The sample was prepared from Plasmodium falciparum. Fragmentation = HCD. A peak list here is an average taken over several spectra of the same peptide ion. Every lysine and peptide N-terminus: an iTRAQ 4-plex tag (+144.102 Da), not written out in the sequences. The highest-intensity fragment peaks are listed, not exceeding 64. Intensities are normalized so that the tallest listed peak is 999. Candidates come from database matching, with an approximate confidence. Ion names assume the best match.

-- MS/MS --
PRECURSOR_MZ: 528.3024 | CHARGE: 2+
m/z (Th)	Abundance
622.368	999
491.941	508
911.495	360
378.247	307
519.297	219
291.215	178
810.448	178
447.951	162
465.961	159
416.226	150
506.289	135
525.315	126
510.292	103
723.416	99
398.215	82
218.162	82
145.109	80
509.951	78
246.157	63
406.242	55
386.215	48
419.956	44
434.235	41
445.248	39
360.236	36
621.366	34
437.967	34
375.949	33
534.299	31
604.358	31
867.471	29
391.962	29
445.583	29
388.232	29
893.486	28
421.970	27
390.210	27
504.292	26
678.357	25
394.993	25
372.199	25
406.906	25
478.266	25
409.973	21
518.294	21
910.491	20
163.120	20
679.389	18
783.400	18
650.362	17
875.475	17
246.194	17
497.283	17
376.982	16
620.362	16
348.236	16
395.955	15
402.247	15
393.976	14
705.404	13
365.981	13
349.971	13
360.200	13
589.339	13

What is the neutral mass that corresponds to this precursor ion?
Neutral mass: 1054.590 Da; formula: (m/z − 1.00728) × 2.

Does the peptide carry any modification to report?
No.

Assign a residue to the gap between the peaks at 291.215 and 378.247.
For a gap of 87.032, the match is serine (S), with residue mass 87.032.

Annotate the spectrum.
mz,ion
291.215,y1
378.247,y2
525.315,y3
622.368,y4
723.416,y5
810.448,y6
246.157,b1
434.235,b3
678.357,b5
360.236,y2-H2O
604.358,y4-H2O
705.404,y5-H2O
416.226,b3-H2O
218.162,a1
406.242,a3
650.362,a5
519.297,precursor-H2O 2+
145.109,whole tag

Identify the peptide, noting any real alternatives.
TSTPFSK, probability 0.99